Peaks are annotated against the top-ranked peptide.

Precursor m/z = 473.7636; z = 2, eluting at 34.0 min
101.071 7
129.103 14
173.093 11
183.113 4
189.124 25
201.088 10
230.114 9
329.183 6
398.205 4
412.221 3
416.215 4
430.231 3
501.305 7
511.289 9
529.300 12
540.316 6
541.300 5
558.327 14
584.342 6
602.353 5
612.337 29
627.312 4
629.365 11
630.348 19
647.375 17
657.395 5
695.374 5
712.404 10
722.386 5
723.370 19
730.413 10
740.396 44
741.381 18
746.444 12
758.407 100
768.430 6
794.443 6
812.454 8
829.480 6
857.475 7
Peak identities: immonium Q (101.071) | a(2) (173.093) | y(2) (189.124) | b(2) (201.088) | TQ internal (230.114) | b(3) (329.183) | b(4)-H2O (398.205) | b(4) (416.215) | SITQ internal (430.231) | a(5) (501.305) | b(5)-H2O (511.289) | b(5) (529.300) | a(6) (602.353) | b(6)-H2O (612.337) | b(6) (630.348) | a(7) (730.413) | b(7)-H2O (740.396) | b(7)-NH3 (741.381) | y(7) (746.444) | b(7) (758.407) | a(8) (829.480) | b(8) (857.475)
First choice: AEKSITQVA
Reliability: firm
Monoisotopic mass: 945.5131 Da; Error: -0.5 ppm; Matched intensity: 70%; Bond coverage: 7 of 8; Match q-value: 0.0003; Observed mass: 945.513 Da; Order taken from the database: A1-E2

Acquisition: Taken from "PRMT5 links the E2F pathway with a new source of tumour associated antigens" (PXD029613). Derived from Homo sapiens. Sample details: strain: HCT116; material: colon cancer cells. There was no protease digestion in this experiment. MS instrument: Orbitrap Fusion Lumos.